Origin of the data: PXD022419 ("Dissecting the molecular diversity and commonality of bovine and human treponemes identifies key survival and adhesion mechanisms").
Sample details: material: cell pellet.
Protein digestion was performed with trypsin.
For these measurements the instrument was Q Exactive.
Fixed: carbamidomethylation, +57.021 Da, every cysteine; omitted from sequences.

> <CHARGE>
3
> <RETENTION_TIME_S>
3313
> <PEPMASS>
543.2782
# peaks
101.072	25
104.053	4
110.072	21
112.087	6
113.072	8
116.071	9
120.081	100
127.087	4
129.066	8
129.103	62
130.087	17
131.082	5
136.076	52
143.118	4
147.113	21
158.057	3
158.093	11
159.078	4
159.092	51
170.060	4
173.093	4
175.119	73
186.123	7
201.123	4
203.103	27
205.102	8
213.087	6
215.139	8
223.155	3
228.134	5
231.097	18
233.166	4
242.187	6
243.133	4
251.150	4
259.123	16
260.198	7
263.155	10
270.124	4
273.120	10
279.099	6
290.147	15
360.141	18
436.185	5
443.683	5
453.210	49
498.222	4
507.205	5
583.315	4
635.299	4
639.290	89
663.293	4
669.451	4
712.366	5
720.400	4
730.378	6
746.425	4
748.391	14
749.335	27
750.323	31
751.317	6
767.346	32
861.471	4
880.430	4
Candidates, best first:
#1 LKTEEFLQWYDR | 99%
PTMs: none
Formula: C76H110N18O22
Precursor mass error: +5.3 ppm
Backbone bonds with an ion: 7 of 11
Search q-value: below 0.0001
Neutral mass: 1626.813 Da
Marked peaks: immonium Q at 101.072, immonium R-NH3 at 112.087, immonium F at 120.081, immonium Y at 136.076, y1-NH3 at 158.093, immonium W at 159.092, y1 at 175.119, TE-CO internal at 203.103, TE-H2O internal at 213.087, TE internal at 231.097, b2 at 242.187, y2-NH3 at 273.120, YD internal at 279.099, y2 at 290.147, TEE internal at 360.141, y3-NH3 at 436.185, y3 at 453.210, b5-H2O at 583.315, y4 at 639.290, b6-H2O at 730.378, b6 at 748.391, y5-H2O at 749.335, y5-NH3 at 750.323, y5 at 767.346, b7 at 861.471, y6 at 880.430